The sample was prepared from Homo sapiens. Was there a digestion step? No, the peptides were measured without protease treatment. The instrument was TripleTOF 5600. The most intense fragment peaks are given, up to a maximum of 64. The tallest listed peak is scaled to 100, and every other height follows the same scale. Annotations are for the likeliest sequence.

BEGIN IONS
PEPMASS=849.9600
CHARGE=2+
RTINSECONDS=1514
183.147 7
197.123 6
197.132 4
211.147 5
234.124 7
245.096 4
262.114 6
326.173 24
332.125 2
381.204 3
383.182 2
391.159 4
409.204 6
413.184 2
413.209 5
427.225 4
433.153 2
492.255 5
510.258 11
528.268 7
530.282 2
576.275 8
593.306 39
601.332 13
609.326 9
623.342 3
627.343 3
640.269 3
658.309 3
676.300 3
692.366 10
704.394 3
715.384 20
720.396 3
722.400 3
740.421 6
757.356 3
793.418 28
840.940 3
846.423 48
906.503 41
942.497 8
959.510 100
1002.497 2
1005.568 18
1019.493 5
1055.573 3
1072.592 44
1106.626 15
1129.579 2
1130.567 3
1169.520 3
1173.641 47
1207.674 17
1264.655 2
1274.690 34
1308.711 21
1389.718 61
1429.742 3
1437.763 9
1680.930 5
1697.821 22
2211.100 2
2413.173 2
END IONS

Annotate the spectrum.
y6 = 715.384 | y7 = 846.423 | y8 = 959.510 | y9 = 1072.592 | y10 = 1173.641 | y11 = 1274.690 | y12 = 1389.718 | b2 = 197.132 | b6 = 627.343 | b7 = 740.421 | b13^2 = 720.396 | y9-NH3 = 1055.573 | b6-H2O = 609.326 | b7-H2O = 722.400 | int. PID = 326.173 | int. PIDTT = 528.268

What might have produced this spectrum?
VPIDTTIIMNGRQIQ
Probability correct: 99%
Close rivals: none close